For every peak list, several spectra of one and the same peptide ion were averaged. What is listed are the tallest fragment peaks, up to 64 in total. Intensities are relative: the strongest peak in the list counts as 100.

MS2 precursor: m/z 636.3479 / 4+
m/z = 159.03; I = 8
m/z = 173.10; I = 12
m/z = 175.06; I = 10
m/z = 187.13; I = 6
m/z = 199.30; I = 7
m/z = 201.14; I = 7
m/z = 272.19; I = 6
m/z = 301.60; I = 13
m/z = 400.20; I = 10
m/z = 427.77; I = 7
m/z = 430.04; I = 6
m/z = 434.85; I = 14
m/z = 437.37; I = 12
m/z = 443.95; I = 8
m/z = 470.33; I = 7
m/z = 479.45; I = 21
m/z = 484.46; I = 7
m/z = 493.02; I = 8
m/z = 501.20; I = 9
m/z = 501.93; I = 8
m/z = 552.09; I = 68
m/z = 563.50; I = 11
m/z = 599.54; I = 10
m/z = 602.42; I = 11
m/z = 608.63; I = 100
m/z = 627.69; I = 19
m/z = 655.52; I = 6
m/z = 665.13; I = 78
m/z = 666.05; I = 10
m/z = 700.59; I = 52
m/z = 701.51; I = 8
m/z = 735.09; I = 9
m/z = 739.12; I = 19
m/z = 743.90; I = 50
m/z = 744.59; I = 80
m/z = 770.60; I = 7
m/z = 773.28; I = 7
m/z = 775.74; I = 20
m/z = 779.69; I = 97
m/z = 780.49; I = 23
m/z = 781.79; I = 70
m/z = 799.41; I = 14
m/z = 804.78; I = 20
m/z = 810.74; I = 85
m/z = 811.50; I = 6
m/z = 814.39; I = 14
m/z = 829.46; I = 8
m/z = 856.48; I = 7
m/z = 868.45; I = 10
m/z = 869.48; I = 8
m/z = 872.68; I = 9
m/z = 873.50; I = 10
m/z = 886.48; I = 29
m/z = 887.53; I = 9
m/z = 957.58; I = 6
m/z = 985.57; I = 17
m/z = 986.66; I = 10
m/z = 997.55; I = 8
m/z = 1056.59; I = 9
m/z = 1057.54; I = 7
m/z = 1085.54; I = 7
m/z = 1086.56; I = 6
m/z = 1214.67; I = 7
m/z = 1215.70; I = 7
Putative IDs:
  LSQQRADSVASALITQGVDASRIR (near certain, 99%)
Mods: none; Molecular formula: C105H184N36O37; Monoisotopic mass: 2541.3623 Da; Backbone bonds with an ion: 13 of 23; Protein match: Probable lipoprotein YiaD (yiaD, P37665); Residues: 164-187; Species: Escherichia coli
Peaks accounted for:
175.06	y1
602.42	y5
873.50	y8
437.37	y8²⁺
552.09	y10²⁺
665.13	y12²⁺
700.59	y13²⁺
743.90	y14²⁺
779.69	y15²⁺
829.46	y16²⁺
872.68	y17²⁺
739.12	y21³⁺
781.79	y22³⁺
810.74	y23³⁺
201.14	b2
799.41	b7
400.20	b7²⁺
886.48	b8
985.57	b9
1056.59	b10
1214.67	b12
856.48	y8-NH3
1085.54	y10-NH3
735.09	y14-H2O²⁺
770.60	y15-H2O²⁺
868.45	b8-H2O
655.52	b13-H2O²⁺
997.55	b20-H2O²⁺
173.10	a2
887.53	b8 iso1
986.66	b9 iso1
1057.54	b10 iso1

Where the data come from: In terms of species, the sample is from Escherichia coli. MS/MS fragmentation: HCD. Expect fragment mass errors of up to 0.5 m/z.